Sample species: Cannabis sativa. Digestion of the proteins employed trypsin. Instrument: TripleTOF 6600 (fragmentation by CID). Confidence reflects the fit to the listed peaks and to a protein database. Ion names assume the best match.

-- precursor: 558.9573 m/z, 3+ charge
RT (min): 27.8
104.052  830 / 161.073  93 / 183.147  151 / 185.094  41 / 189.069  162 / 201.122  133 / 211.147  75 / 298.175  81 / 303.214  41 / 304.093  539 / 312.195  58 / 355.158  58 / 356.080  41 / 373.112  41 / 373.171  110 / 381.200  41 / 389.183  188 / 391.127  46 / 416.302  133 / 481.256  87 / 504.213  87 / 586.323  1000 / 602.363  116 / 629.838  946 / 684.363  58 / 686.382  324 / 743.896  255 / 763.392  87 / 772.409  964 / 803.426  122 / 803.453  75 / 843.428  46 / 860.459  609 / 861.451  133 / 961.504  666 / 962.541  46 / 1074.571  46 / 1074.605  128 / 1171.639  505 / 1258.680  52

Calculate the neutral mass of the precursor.
1673.850 Da. Working: subtract the proton mass 1.00728 from the m/z, then multiply by 3.

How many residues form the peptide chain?
Number of residues: 16.

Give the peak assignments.
y2+ 303.214
y3+ 416.302
y5+ 602.363
y7+ 803.426
y8+ 860.459
y9+ 961.504
y9++ 481.256
y11+ 1171.639
y11++ 586.323
y12+ 1258.680
y12++ 629.838
y13++ 686.382
y14++ 743.896
y15++ 772.409
b2+ 189.069
b3+ 304.093
b5+ 504.213
y8-NH3+ 843.428
y15-H2O++ 763.392
a2+ 161.073
int. IS 201.122
int. ISP 298.175
int. GDIS 373.171
imm(M) 104.052

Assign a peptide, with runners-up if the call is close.
MGDISPLTGSNGEIRK
Reliability: very strong